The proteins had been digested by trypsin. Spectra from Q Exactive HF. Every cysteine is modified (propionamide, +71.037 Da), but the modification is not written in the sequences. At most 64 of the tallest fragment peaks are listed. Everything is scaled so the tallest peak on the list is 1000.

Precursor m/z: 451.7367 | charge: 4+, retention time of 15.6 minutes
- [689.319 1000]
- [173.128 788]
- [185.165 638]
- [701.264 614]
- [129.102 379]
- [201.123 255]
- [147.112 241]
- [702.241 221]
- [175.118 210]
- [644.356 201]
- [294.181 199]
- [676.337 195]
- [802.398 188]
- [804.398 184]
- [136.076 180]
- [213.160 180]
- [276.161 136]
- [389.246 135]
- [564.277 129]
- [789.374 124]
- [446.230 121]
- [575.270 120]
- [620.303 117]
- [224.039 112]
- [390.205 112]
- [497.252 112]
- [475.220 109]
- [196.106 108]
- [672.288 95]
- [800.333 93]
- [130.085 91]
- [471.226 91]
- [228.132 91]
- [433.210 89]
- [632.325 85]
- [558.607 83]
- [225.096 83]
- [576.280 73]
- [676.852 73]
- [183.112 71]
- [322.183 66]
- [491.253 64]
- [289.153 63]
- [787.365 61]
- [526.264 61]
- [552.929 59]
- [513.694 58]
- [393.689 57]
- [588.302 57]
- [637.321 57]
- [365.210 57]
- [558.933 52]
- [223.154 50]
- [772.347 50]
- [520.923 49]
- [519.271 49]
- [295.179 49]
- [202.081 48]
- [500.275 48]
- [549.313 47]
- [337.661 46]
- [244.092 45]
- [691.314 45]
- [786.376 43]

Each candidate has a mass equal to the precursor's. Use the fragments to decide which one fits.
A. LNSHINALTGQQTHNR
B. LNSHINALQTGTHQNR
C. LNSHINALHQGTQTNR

Answer: C

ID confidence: 0.98
Identified fragments: 175.118 (y1), 390.205 (y3), 676.337 (y6), 804.398 (y7), 471.226 (y8++), 620.303 (y11++), 676.852 (y12++), 497.252 (y13+++), 526.264 (y14+++), 564.277 (y15+++), 228.132 (b2), 786.376 (y7-H2O), 787.365 (y7-NH3), 393.689 (y7-H2O++)